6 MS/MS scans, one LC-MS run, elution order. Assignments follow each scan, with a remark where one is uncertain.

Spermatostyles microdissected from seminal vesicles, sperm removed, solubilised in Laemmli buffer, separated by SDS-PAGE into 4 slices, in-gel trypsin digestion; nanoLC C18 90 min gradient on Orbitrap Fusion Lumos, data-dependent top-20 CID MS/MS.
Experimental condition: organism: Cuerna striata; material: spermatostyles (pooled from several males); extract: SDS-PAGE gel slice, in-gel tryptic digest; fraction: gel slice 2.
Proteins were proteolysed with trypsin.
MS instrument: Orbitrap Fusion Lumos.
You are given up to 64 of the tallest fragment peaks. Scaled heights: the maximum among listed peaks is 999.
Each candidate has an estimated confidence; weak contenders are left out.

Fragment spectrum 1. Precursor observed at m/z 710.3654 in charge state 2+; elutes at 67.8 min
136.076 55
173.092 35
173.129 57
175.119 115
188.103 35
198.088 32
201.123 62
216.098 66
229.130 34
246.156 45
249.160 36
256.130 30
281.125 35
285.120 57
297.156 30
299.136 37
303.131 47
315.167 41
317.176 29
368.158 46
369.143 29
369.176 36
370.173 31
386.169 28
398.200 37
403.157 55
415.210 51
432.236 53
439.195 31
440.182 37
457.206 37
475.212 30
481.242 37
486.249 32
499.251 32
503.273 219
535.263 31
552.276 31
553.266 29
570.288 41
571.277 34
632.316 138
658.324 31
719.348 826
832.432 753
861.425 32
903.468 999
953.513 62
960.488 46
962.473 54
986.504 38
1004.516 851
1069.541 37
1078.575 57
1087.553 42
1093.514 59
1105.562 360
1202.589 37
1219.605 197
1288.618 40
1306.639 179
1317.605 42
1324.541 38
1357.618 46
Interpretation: LSNTTAISEAWAR, probability 99%
Formula: C61H98N18O21
Precursor mass error: +0.6 ppm
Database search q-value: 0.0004
Peak labels: {"175.119": "y1", "246.156": "y2", "432.236": "y3", "503.273": "y4", "632.316": "y5", "719.348": "y6", "832.432": "y7", "903.468": "y8", "1004.516": "y9", "1105.562": "y10", "1219.605": "y11", "1306.639": "y12", "201.123": "b2", "315.167": "b3", "229.130": "y2-NH3", "415.210": "y3-NH3", "486.249": "y4-NH3", "986.504": "y9-H2O", "1087.553": "y10-H2O", "1202.589": "y11-NH3", "1288.618": "y12-H2O", "297.156": "b3-H2O", "398.200": "b4-H2O", "499.251": "b5-H2O", "570.288": "b6-H2O", "571.277": "b6-NH3", "173.129": "a2", "173.092": "int TA", "188.103": "int NT-CO", "198.088": "int NT-H2O", "216.098": "int NT", "285.120": "int SNT-H2O", "303.131": "int SNT"}

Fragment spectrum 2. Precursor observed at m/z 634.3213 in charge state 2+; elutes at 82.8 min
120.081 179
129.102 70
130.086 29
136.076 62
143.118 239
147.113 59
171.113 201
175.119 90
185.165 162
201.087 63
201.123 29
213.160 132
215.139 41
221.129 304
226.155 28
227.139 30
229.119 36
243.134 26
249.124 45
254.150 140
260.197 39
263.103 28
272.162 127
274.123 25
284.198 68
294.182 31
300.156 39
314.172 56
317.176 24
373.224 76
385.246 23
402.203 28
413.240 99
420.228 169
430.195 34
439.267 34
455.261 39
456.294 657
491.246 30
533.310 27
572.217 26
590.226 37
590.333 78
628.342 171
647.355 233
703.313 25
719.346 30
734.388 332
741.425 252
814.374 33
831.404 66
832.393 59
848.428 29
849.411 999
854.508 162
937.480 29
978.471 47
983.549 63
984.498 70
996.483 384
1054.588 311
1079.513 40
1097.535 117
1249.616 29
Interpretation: GLTFN(deam)SGGLC(cam)LK, probability 35% or GLTFN(deam)SGGLC(cam)IK, probability 30% or GITFN(deam)SGGLC(cam)LK, probability 30%
These differ only by I and L, which have the same mass.
Peak labels, assuming the first: {"147.113": "y1", "260.197": "y2", "420.228": "y3", "533.310": "y4", "590.333": "y5", "647.355": "y6", "734.388": "y7", "849.411": "y8", "996.483": "y9", "1097.535": "y10", "171.113": "b2", "272.162": "b3", "129.102": "y1-H2O", "130.086": "y1-NH3", "832.393": "y8-NH3", "978.471": "y9-H2O", "1079.513": "y10-H2O", "254.150": "b3-H2O", "143.118": "a2", "215.139": "int LT", "221.129": "int TF-CO", "249.124": "int TF", "263.103": "int FN(deam)", "274.123": "int LC(cam)", "120.081": "imm. F"}

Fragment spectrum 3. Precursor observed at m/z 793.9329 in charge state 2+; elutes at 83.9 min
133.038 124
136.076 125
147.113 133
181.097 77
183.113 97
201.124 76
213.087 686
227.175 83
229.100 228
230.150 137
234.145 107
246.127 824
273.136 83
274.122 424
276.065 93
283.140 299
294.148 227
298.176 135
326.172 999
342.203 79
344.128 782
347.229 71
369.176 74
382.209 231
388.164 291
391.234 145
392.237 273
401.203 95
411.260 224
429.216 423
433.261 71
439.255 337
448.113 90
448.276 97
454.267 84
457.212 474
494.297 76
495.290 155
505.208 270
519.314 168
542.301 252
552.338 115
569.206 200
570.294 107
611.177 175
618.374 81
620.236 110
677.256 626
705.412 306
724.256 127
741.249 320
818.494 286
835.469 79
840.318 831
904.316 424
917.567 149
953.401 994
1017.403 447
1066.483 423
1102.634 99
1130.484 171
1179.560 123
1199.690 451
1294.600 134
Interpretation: C(cam)LNPGQVISVATLSK, probability 99%
Formula: C68H119N19O22S
Precursor mass error: +0.9 ppm
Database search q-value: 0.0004
Peak labels: {"147.113": "y1", "234.145": "y2", "347.229": "y3", "448.276": "y4", "519.314": "y5", "705.412": "y7", "818.494": "y8", "917.567": "y9", "1199.690": "y12", "274.122": "b2", "388.164": "b3", "246.127": "a2", "283.140": "int PGQ", "382.209": "int LNPG", "495.290": "int PGQVI"}

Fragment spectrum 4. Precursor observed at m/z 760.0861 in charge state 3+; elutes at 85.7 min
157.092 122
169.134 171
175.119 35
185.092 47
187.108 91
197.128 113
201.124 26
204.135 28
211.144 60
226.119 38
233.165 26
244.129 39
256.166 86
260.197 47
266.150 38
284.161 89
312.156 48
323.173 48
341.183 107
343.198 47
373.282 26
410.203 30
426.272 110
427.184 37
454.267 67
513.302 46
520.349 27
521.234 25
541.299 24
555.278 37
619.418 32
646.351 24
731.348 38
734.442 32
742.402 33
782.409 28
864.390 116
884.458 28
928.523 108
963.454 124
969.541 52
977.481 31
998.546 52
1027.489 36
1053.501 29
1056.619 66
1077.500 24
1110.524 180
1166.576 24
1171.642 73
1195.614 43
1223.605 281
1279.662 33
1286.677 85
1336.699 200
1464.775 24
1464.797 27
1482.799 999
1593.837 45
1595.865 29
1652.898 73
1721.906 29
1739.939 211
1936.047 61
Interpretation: GVVSPVSGLPVDDKH(cam)DVFLLK, probability 75%
Peak labels: {"260.197": "y2", "373.282": "y3", "520.349": "y4", "619.418": "y5", "734.442": "y6", "928.523": "y7", "1056.619": "y8", "1171.642": "y9", "1286.677": "y10", "1482.799": "y12", "1595.865": "y13", "1652.898": "y14", "1739.939": "y15", "1936.047": "y17", "256.166": "b3", "343.198": "b4", "1464.775": "y12-H2O", "1721.906": "y15-H2O", "169.134": "int PV-CO", "185.092": "int SP", "187.108": "int VS", "197.128": "int PV", "211.144": "int LP", "244.129": "int DK", "266.150": "int VSP-H2O", "284.161": "int VSP", "312.156": "int PVD", "341.183": "int PVSG", "427.184": "int PVDD", "454.267": "int PVSGL", "555.278": "int PVDDK"}

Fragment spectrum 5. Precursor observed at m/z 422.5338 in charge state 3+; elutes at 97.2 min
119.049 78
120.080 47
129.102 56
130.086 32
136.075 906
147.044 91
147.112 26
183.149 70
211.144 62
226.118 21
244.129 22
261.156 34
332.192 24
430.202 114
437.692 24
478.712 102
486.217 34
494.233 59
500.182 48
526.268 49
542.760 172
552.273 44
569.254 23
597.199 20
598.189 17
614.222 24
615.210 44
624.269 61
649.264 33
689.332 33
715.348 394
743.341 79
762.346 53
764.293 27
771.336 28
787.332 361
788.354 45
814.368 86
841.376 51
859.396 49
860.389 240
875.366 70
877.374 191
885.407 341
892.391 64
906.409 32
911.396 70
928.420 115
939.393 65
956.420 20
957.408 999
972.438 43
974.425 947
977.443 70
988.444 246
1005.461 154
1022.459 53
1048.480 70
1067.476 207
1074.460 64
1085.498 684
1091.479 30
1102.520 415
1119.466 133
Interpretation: YPLFLDFANK + a calcium ion in place of two protons (+37.947 Da) (site open), probability 90%
Peak labels: {"147.112": "y1", "261.156": "y2", "332.192": "y3", "892.391": "y7", "1005.461": "y8", "1102.520": "y9", "787.332": "b6", "1119.466": "b9", "129.102": "y1-H2O", "130.086": "y1-NH3", "244.129": "y2-NH3", "614.222": "y5-H2O", "615.210": "y5-NH3", "875.366": "y7-NH3", "437.692": "y7-H2O 2+", "988.444": "y8-NH3", "494.233": "y8-H2O 2+", "1085.498": "y9-NH3", "542.760": "y9-H2O 2+", "1091.479": "a9", "624.269": "int PLFLD(ca)", "771.336": "int PLFLD(ca)F", "120.080": "imm. F", "136.075": "imm. Y"}

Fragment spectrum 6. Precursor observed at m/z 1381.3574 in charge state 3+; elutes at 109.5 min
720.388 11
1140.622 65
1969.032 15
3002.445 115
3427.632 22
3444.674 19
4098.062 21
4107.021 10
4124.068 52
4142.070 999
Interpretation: LVGSIVEPYYQYQSAPGAVETNSAALRDPVFYQFIAR with a sodium ion in place of a proton (+21.982 Da) (unlocalised), probability 40%
Peak labels: {"1140.622": "y9", "1969.032": "y17", "720.388": "b7", "3002.445": "b28", "4142.070": "precursor"}